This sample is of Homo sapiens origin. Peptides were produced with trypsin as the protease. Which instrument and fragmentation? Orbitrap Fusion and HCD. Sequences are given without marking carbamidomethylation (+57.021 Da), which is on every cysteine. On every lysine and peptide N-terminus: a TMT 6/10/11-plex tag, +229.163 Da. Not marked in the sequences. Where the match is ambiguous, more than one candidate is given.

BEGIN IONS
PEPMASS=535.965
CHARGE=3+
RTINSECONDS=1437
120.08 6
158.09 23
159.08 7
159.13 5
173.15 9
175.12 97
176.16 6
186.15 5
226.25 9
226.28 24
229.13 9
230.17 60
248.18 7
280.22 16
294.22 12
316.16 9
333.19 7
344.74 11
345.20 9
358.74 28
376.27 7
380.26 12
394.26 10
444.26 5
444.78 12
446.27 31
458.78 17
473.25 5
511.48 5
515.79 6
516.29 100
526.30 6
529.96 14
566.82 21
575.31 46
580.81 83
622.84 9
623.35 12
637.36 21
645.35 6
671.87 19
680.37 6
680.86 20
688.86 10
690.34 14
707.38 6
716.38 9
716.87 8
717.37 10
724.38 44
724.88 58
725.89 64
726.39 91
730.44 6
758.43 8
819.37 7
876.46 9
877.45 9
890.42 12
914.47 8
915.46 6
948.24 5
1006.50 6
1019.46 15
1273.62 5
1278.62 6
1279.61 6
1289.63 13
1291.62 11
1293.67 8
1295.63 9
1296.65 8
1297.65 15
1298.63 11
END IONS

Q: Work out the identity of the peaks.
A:
mz,ion
175.12,y1
333.19,y3
446.27,y4
575.31,y5
690.34,y6
819.37,y7
890.42,y8
1019.46,y9
294.22,b1++
358.74,b2++
394.26,b3++
458.78,b4++
516.29,b5++
580.81,b6++
637.36,b7++
680.86,b8++
716.38,b9++
158.09,y1-NH3
229.13,y2-NH3
316.16,y3-NH3
671.87,b8-H2O++
707.38,b9-H2O++
529.96,precursor-H2O+++
159.08,int(SA)
230.17,cleaved tag

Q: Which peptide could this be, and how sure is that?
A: {"KEAEDELSAR": 0.99}